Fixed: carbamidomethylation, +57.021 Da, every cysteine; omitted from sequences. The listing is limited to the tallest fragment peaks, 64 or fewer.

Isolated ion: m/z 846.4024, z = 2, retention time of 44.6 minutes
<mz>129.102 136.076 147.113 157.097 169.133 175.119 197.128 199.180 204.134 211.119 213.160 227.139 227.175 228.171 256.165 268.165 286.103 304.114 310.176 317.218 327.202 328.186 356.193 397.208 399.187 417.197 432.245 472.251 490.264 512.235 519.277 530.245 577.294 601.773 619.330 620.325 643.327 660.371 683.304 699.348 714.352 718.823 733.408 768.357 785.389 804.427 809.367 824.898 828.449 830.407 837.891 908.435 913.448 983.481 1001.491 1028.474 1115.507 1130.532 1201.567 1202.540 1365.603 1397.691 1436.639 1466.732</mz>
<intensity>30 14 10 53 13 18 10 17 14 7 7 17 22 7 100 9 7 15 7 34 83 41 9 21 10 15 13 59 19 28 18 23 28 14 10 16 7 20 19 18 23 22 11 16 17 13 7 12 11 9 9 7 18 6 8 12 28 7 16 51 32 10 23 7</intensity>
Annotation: 175.12 = y1, 714.35 = y6, 785.39 = y7, 913.45 = y8, 1028.47 = y9, 1365.60 = y12, 683.30 = y12²⁺, 1436.64 = y13, 718.82 = y13²⁺, 768.36 = y14²⁺, 157.10 = b1, 256.17 = b2, 327.20 = b3, 490.26 = b4, 577.29 = b5, 1115.51 = b10, 1202.54 = b11, 601.77 = b11²⁺, 472.25 = b4-H2O, 129.10 = a1, 228.17 = a2, 837.89 = parent-NH3²⁺, 136.08 = immonium Y
Best candidate: [Carbamyl]-LVAYSSDQAHSSVER, confident, 99%
Mods: carbamylation on the N-terminus; Backbone bonds with an ion: 12 of 14; Protein match: Aromatic-L-amino-acid decarboxylase (DDC, P20711); Residues: 183-197; Organism: Homo sapiens; Observed mass: 1690.790 Da

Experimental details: The biological source of the sample is Homo sapiens. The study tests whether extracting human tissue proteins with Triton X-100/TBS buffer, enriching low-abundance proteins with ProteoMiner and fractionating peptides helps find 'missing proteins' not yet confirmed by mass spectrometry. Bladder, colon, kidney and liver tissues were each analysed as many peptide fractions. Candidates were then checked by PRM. Experimental condition: material: kidney tissue; method: LC-MS/MS, Q Exactive HF. The digestion used trypsin. These are HCD spectra.